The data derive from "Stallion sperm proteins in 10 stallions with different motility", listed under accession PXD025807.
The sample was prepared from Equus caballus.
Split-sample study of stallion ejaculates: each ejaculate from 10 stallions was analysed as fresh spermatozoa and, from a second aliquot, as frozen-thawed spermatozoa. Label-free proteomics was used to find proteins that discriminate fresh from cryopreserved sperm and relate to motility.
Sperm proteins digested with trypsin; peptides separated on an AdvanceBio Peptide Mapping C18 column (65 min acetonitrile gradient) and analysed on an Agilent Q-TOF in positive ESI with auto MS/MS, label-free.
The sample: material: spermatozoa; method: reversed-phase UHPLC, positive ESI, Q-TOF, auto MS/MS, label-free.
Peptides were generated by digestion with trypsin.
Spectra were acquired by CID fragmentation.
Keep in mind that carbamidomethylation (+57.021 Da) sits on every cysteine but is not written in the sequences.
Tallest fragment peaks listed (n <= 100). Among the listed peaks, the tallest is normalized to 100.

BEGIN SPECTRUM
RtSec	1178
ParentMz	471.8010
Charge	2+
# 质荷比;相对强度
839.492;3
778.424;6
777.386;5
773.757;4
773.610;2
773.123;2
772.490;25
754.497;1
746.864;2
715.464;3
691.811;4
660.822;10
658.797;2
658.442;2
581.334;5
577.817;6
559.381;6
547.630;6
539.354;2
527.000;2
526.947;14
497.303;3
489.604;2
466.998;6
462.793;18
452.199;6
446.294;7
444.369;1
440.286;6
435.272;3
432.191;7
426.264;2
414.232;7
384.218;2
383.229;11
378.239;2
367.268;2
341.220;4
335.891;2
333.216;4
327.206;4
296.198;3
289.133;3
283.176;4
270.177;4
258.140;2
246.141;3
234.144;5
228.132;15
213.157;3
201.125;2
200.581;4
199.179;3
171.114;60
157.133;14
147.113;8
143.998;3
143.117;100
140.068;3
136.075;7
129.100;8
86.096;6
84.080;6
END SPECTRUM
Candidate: GLGGVILVSK (prob. 99%)
PTMs: none; Molecular formula: C43H79N11O12; Calculated mass: 941.5910 Da; Precursor error: -3.7 ppm; Bonds covered: 8 of 9; Taxon: Equus caballus; Observed mass: 941.587 Da; Residues the ladder does not order: G1-L2
Labelled peaks: 84.080 (immonium K-NH3), 86.096 (immonium L/I), 129.100 (y1-H2O), 143.117 (a2), 147.113 (y1), 171.114 (b2), 213.157 (int VI), 228.132 (b3), 234.144 (y2), 270.177 (int GVI), 333.216 (y3), 378.239 (y8-NH3++), 384.218 (b5), 446.294 (y4), 462.793 (precursor-H2O++), 497.303 (b6), 559.381 (y5), 658.442 (y6), 715.464 (y7), 754.497 (y8-H2O), 772.490 (y8)